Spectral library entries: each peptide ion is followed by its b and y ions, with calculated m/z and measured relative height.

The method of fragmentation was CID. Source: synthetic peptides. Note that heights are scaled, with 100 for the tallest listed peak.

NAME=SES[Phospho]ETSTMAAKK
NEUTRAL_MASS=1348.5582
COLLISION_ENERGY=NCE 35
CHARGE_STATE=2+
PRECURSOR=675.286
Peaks
217.082; 11 [b2]
275.208; 11 [y2]
346.245; 15 [y3]
368.705; 5 [y7^2]
384.080; 6 [b3]
417.282; 25 [y4]
419.229; 5 [y8^2]
483.750; 25 [y9^2]
513.123; 5 [b4]
548.323; 19 [y5]
567.249; 100 [y10^2]
602.234; 12 [b11^2]
614.171; 9 [b5]
631.770; 4 [y11^2]
649.370; 56 [y6]
736.402; 44 [y7]
802.250; 2 [b7]
837.450; 46 [y8]
933.291; 2 [b8]
966.492; 78 [y9]
1004.328; 3 [b9]
1075.365; 7 [b10]
1133.491; 10 [y10]
1203.460; 12 [b11]

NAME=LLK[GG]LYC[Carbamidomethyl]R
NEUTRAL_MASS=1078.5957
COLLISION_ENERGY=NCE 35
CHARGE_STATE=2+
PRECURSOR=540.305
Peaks
175.119; 4 [y1]
227.175; 7 [b2]
335.150; 17 [y2]
427.221; 100 [y5^2]
469.313; 49 [b3]
483.763; 36 [y6^2]
498.213; 42 [y3]
582.397; 18 [b4]
611.297; 69 [y4]
745.461; 9 [b5]
853.435; 49 [y5]
905.491; 7 [b6]
966.519; 1 [y6]

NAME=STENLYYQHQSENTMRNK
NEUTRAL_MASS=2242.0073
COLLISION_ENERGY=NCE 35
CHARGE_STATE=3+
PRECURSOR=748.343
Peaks
318.130; 1 [b3]
382.198; 2 [y6^2]
432.173; 2 [b4]
490.235; 1 [y8^2]
545.257; 11 [b5]
548.297; 2 [y4]
554.264; 3 [y9^2]
622.794; 11 [y10^2]
649.345; 2 [y5]
686.823; 9 [y11^2]
708.320; 6 [b6]
763.388; 3 [y6]
768.355; 38 [y12^2]
849.886; 100 [y13^2]
871.383; 2 [b7]
892.431; 1 [y7]
906.428; 26 [y14^2]
963.450; 50 [y15^2]
979.463; 1 [y8]
991.937; 2 [b16^2]
1027.971; 49 [y16^2]
1048.958; 4 [b17^2]
1078.495; 1 [y17^2]
1136.501; 1 [b9]

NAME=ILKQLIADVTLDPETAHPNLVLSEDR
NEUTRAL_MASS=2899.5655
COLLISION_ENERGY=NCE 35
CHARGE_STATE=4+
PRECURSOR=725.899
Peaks
355.270; 1 [b3]
390.771; 1 [b7^2]
448.284; 5 [b8^2]
483.329; 6 [b4]
497.818; 8 [b9^2]
521.780; 3 [y9^2]
526.602; 19 [y14^3]
548.342; 13 [b10^2]
564.944; 2 [y15^3]
590.309; 3 [y10^2]
596.413; 9 [b5]
602.639; 2 [y16^3]
604.884; 10 [b11^2]
619.305; 2 [y5]
625.828; 2 [y11^2]
636.322; 9 [y17^3]
662.398; 26 [b12^2]
669.344; 7 [y18^3]
676.352; 3 [y12^2]
690.713; 1 [b19^3]
707.687; 3 [y19^3]
709.497; 13 [b6]
710.924; 4 [b13^2]
740.873; 2 [y13^2]
769.061; 2 [y21^3]
780.534; 5 [b7]
789.400; 100 [y14^2]
846.913; 99 [y15^2]
849.441; 2 [y23^3]
861.488; 1 [b16^2]
892.140; 7 [y24^3]
895.561; 7 [b8]
903.455; 49 [y16^2]
930.017; 4 [b17^2]
945.500; 1 [y8]
953.979; 58 [y17^2]
994.630; 8 [b9]
1003.513; 6 [y18^2]
1042.553; 2 [y9]
1061.027; 5 [y19^2]
1095.677; 5 [b10]
1096.545; 5 [y20^2]
1323.788; 3 [b12]

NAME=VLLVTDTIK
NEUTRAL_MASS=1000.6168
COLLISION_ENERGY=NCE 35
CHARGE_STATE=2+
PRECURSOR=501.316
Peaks
213.160; 42 [b2]
326.244; 18 [b3]
361.245; 1 [y3]
395.239; 11 [y7^2]
425.312; 10 [b4]
451.781; 2 [y8^2]
476.271; 6 [y4]
526.360; 2 [b5]
577.319; 28 [y5]
676.388; 42 [y6]
789.472; 100 [y7]
902.556; 3 [y8]

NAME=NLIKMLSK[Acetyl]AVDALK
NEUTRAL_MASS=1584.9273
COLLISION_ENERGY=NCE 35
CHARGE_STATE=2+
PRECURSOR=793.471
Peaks
228.134; 2 [b2]
260.197; 3 [y2]
331.234; 24 [y3]
341.218; 34 [b3]
446.261; 19 [y4]
469.313; 4 [b4]
485.791; 2 [b8^2]
521.310; 6 [b9^2]
545.329; 11 [y5]
559.318; 2 [y10^2]
570.844; 3 [b10^2]
600.354; 20 [b5]
616.366; 23 [y6]
623.365; 46 [y11^2]
628.358; 14 [b11^2]
663.876; 8 [b12^2]
679.907; 44 [y12^2]
713.438; 24 [b6]
720.418; 4 [b13^2]
736.449; 8 [y13^2]
786.472; 19 [y7]
800.470; 4 [b7]
873.504; 61 [y8]
970.575; 13 [b8]
986.588; 62 [y9]
1041.613; 12 [b9]
1117.629; 100 [y10]
1140.681; 15 [b10]
1245.724; 68 [y11]
1255.708; 38 [b11]
1326.745; 11 [b12]
1358.808; 11 [y12]
1439.829; 15 [b13]

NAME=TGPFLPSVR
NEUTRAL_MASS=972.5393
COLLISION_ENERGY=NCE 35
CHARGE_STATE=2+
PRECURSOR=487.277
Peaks
403.198; 3 [b4]
408.242; 100 [y7^2]
436.753; 4 [y8^2]
458.272; 45 [y4]
516.282; 24 [b5]
571.356; 8 [y5]
718.425; 3 [y6]
815.477; 2 [y7]

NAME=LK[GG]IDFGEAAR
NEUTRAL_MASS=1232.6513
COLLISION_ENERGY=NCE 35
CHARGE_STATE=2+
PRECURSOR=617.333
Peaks
246.156; 1 [y2]
317.193; 5 [y3]
356.229; 23 [b2]
366.208; 2 [b5^2]
446.236; 2 [y4]
469.313; 20 [b3]
503.257; 16 [y5]
560.791; 25 [y9^2]
584.340; 10 [b4]
650.326; 25 [y6]
731.409; 7 [b5]
765.353; 44 [y7]
788.430; 2 [b6]
878.437; 100 [y8]
917.473; 4 [b7]
988.510; 2 [b8]
1059.547; 3 [b9]

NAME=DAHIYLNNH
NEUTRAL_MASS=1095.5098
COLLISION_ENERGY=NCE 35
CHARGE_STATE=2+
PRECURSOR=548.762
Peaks
156.077; 2 [y1]
270.120; 4 [y2]
324.130; 53 [b3]
384.163; 10 [y3]
414.206; 1 [b7^2]
437.214; 36 [b4]
455.730; 100 [y7^2]
491.249; 23 [y8^2]
497.247; 18 [y4]
600.278; 11 [b5]
660.310; 79 [y5]
713.362; 9 [b6]
773.394; 40 [y6]
827.405; 4 [b7]
910.453; 1 [y7]
941.448; 10 [b8]

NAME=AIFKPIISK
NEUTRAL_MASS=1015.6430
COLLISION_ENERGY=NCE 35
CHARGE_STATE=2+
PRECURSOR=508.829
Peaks
147.113; 3 [y1]
185.128; 13 [b2]
230.650; 6 [b4^2]
234.145; 16 [y2]
332.197; 6 [b3]
343.234; 3 [y6^2]
347.229; 7 [y3]
392.260; 2 [b7^2]
416.768; 100 [y7^2]
435.776; 6 [b8^2]
460.313; 6 [y4]
473.310; 16 [y8^2]
557.366; 81 [y5]
670.429; 8 [b6]
685.461; 26 [y6]
783.513; 25 [b7]
832.529; 80 [y7]
870.545; 17 [b8]

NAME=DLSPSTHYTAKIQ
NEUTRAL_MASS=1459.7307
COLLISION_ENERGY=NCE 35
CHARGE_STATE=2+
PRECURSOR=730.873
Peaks
229.118; 5 [b2]
260.160; 9 [y2]
316.150; 6 [b3]
388.255; 6 [y3]
413.203; 2 [b4]
430.735; 3 [y7^2]
451.206; 2 [b8^2]
459.293; 9 [y4]
481.259; 2 [y8^2]
500.235; 15 [b5]
501.730; 8 [b9^2]
524.775; 4 [y9^2]
537.249; 2 [b10^2]
560.340; 16 [y5]
573.301; 88 [y10^2]
601.283; 10 [b6]
616.817; 63 [y11^2]
657.838; 100 [b12^2]
673.359; 40 [y12^2]
723.404; 10 [y6]
738.342; 3 [b7]
860.462; 15 [y7]
901.405; 15 [b8]
961.510; 7 [y8]
1002.453; 8 [b9]
1048.542; 4 [y9]
1073.490; 20 [b10]
1145.595; 17 [y10]
1201.585; 30 [b11]
1232.627; 4 [y11]
1314.669; 6 [b12]

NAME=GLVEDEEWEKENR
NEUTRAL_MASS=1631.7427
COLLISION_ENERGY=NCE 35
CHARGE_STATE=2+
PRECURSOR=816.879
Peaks
270.181; 8 [b3]
289.162; 34 [y2]
399.224; 5 [b4]
418.204; 21 [y3]
431.214; 8 [y6^2]
495.736; 5 [y7^2]
514.251; 8 [b5]
546.299; 74 [y4]
560.257; 21 [y8^2]
608.280; 8 [b10^2]
617.770; 42 [y9^2]
643.293; 11 [b6]
672.801; 3 [b11^2]
675.342; 53 [y5]
682.292; 53 [y10^2]
729.823; 5 [b12^2]
731.826; 100 [y11^2]
772.336; 37 [b7]
788.368; 24 [y12^2]
861.421; 84 [y6]
958.415; 16 [b8]
990.464; 58 [y7]
1087.458; 21 [b9]
1119.506; 58 [y8]
1215.553; 5 [b10]
1234.533; 53 [y9]
1344.595; 26 [b11]
1363.576; 37 [y10]
1458.638; 11 [b12]
1462.645; 5 [y11]

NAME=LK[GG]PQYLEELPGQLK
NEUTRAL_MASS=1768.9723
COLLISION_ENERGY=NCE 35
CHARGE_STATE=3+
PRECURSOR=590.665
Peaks
260.197; 2 [y2]
271.668; 8 [y5^2]
328.211; 2 [y6^2]
356.229; 11 [b2]
372.706; 2 [b5^2]
392.732; 2 [y7^2]
429.248; 9 [b6^2]
445.277; 3 [y4]
457.253; 3 [y8^2]
493.769; 14 [b7^2]
513.795; 4 [y9^2]
542.330; 100 [y5]
558.290; 28 [b8^2]
581.341; 2 [b4]
614.832; 53 [b9^2]
655.414; 14 [y6]
663.359; 2 [b10^2]
691.869; 1 [b11^2]
707.882; 8 [y12^2]
744.404; 8 [b5]
755.899; 6 [b12^2]
784.456; 16 [y7]
812.441; 4 [b13^2]
857.488; 5 [b6]
913.499; 11 [y8]
986.531; 5 [b7]
1115.573; 3 [b8]
1228.657; 1 [b9]